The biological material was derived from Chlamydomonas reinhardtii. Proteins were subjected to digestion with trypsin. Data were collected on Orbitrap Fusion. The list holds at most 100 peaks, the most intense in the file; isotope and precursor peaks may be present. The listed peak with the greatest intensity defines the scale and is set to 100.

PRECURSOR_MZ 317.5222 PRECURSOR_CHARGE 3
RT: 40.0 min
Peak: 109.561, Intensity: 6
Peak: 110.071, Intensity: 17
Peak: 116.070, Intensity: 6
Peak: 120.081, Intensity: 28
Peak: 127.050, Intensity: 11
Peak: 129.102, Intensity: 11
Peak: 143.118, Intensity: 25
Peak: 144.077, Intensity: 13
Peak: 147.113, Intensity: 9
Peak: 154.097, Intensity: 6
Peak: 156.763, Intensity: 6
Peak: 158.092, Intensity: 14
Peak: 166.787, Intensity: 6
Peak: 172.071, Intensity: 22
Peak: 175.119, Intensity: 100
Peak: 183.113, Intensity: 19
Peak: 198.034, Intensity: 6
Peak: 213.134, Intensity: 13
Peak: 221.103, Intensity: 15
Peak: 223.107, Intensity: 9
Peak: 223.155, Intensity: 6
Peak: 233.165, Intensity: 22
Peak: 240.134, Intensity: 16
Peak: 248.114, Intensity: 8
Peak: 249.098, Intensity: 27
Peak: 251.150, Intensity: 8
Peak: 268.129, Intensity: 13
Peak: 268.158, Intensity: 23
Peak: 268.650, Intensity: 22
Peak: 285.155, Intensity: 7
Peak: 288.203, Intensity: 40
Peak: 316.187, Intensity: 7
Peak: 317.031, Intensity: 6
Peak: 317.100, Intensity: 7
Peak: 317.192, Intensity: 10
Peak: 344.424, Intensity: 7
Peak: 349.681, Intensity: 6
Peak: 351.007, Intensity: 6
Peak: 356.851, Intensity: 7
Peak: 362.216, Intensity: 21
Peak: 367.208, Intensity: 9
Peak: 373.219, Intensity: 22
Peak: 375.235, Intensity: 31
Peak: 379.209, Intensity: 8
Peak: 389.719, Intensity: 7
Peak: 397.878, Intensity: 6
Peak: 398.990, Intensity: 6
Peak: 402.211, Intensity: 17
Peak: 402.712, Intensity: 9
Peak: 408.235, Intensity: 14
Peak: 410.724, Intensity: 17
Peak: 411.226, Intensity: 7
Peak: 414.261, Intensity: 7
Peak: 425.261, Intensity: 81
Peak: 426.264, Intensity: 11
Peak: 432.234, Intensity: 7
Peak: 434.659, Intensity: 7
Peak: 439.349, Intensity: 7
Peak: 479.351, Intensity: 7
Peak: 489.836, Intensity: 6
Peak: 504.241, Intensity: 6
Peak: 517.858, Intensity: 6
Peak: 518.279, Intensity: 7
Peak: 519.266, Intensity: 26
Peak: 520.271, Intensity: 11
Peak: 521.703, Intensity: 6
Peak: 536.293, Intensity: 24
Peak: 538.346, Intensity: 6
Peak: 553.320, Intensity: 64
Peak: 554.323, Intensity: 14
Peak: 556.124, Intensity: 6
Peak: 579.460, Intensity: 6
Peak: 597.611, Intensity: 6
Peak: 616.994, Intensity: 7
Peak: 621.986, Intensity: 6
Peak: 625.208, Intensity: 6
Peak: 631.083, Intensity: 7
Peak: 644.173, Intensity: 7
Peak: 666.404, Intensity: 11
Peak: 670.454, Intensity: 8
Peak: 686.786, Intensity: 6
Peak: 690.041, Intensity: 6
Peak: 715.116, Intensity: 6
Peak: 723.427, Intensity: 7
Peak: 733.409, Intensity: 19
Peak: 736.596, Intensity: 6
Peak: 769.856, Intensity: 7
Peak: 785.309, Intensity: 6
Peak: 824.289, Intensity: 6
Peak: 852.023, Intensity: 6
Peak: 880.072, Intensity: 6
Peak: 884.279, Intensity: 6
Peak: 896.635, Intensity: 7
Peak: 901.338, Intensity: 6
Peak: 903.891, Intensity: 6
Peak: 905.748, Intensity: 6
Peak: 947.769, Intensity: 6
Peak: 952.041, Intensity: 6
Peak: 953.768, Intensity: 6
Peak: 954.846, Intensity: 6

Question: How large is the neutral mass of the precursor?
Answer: 949.545 Da, from (m/z − 1.00728) × 3.

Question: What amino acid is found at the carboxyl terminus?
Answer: Arginine, R.

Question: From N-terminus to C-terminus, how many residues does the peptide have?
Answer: Its length is 8 residues.

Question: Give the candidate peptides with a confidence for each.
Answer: LNGLQHLR - 0.99

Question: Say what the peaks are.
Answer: 175.12 (y1), 425.26 (y3), 553.32 (y4), 288.20 (y2), 536.29 (y4-NH3), 268.65 (y4-NH3++), 362.22 (y6++), 410.72 (y7-NH3++), 110.07 (immonium H), 158.09 (y1-NH3), 408.24 (y3-NH3), 554.32 (y4 iso1), 213.13 (y3++), 268.13 (b3-NH3), 666.40 (y5), 426.26 (y3 iso1), 379.21 (internal-LQH), 285.16 (b3), 411.23 (y7-NH3++ iso1), 723.43 (y6)